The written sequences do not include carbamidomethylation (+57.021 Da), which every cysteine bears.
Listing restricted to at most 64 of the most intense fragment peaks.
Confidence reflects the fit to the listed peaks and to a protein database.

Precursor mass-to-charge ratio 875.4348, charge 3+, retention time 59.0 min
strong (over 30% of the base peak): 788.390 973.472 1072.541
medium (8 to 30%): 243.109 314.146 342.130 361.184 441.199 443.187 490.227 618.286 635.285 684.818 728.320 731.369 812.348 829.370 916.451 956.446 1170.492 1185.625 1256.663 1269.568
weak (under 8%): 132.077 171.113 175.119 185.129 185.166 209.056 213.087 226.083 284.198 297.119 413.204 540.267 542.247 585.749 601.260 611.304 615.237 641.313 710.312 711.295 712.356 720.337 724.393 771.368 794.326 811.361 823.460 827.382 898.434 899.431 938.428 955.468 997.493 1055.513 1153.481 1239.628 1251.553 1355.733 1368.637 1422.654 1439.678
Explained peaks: 973.47 y(9), 1072.54 y(10), 788.39 y(7), 829.37 b(8), 342.13 internal PDE, 243.11 b(2), 916.45 y(8), 1170.49 b(11), 1185.63 y(11), 1256.66 y(12), 618.29 y(5), 1269.57 b(12), 361.18 y(3), 490.23 y(4), 443.19 b(4), 314.15 b(3), 812.35 b(8)-NH3, 441.20 internal PDEV, 728.32 b(7), 731.37 y(6), 956.45 y(9)-NH3, 175.12 y(1), 611.30 internal PDEVVA, 811.36 b(8)-H2O, 540.27 internal PDEVV, 226.08 b(2)-NH3, 213.09 internal PD, 899.43 y(8)-NH3, 1439.68 b(14), 1355.73 y(13), 615.24 b(6), 1055.51 y(10)-NH3, 711.30 b(7)-NH3, 1251.55 b(12)-H2O, 601.26 y(5)-NH3, 710.31 b(7)-H2O, 171.11 internal VA, 898.43 y(8)-H2O, 284.20 internal VAL, 297.12 b(3)-NH3, 185.13 internal AL, 955.47 y(9)-H2O, 1368.64 b(13), 771.37 y(7)-NH3, 1239.63 y(12)-NH3
Assignment: NQAEGDLTPDEVVALVGQGLQEGER [99%]
Mods: none | Explained intensity: 85% | Cleavages seen: 19 of 24 | From protein: Adenosine deaminase (ADA, P00813) | Protein's organism: Homo sapiens | Measured neutral mass: 2623.283 Da

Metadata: The biological source of the sample is Homo sapiens. Fragmentation = HCD.